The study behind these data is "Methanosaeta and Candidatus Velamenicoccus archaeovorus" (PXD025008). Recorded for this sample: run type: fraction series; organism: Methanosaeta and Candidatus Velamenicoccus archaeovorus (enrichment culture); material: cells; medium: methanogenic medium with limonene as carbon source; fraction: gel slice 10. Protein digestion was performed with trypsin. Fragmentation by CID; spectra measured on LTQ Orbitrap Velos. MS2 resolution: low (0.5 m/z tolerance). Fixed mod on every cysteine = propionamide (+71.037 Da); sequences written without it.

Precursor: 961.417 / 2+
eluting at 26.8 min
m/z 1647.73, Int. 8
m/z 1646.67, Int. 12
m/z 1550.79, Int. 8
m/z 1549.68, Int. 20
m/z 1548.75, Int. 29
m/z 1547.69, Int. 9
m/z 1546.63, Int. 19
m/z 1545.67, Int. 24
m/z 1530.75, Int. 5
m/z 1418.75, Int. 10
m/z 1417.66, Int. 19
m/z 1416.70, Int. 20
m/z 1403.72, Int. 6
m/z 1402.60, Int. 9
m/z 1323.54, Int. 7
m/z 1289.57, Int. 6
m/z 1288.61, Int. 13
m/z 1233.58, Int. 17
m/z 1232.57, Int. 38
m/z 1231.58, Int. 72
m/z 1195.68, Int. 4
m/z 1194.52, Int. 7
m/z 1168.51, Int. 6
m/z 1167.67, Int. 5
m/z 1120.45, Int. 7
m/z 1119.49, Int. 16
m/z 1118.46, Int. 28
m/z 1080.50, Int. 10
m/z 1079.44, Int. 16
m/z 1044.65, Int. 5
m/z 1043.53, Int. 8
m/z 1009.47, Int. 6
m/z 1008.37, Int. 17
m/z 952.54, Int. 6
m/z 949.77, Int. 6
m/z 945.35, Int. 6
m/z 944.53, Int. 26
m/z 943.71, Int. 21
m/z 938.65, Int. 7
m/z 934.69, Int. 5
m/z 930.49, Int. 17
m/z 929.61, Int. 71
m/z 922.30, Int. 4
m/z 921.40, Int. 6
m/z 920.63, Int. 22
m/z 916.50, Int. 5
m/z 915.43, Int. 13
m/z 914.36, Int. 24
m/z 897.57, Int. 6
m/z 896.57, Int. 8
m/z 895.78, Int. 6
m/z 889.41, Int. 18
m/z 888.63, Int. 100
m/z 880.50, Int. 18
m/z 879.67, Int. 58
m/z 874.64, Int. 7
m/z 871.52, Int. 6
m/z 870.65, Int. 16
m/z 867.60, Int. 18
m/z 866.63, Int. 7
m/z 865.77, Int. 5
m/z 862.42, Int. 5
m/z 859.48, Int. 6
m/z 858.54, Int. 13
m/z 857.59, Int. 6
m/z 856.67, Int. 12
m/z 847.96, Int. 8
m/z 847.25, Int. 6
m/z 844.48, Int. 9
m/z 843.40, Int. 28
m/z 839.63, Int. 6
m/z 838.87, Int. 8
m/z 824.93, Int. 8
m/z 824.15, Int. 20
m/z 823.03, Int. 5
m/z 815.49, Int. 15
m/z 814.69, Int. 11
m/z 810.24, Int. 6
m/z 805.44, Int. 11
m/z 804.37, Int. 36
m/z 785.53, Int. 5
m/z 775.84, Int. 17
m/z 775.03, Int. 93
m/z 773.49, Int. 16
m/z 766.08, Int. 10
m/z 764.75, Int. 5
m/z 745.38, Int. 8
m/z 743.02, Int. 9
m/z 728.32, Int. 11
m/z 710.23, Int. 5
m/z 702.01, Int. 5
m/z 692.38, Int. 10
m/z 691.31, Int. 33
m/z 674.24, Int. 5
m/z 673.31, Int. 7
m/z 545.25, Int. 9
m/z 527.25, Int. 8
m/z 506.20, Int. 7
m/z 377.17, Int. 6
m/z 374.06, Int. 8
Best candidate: MGGGAPKEDAGM(ox)IGQETEQ (99%)
Modified residues: oxidation on M12
Monoisotopic mass: 1920.8193 Da
Explained intensity: 56%
Cleavages seen: 14 of 18
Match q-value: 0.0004
Neutral mass: 1920.819 Da
Annotation: 888.63 -> b18^2+, 775.03 -> y14^2+, 1231.58 -> b13, 1232.57 -> b13 isotope, 804.37 -> y7, 691.31 -> y6, 1548.75 -> y14, 1118.46 -> b12, 843.40 -> b9, 914.36 -> b10, 1545.67 -> b16, 1416.70 -> b15, 1549.68 -> y14 isotope, 1546.63 -> b16 isotope, 1417.66 -> b15 isotope, 867.60 -> y17^2+, 1008.37 -> y9, 773.49 -> b16^2+, 1119.49 -> b12 isotope, 1079.44 -> y10, 1288.61 -> b14, 915.43 -> b10 isotope, 1646.67 -> b17, 805.44 -> y7 isotope, 728.32 -> b8, 692.38 -> y6 isotope, 1080.50 -> y10 isotope, 844.48 -> b9 isotope, 838.87 -> y16^2+, 374.06 -> b5, 1647.73 -> b17 isotope, 1194.52 -> y11, 506.20 -> y4, 673.31 -> y6-18, 1323.54 -> y12, 377.17 -> y3, 1009.47 -> y9 isotope, 952.54 -> prec-18^2+, 1289.57 -> b14 isotope, 1530.75 -> y14-18, 1195.68 -> y11 isotope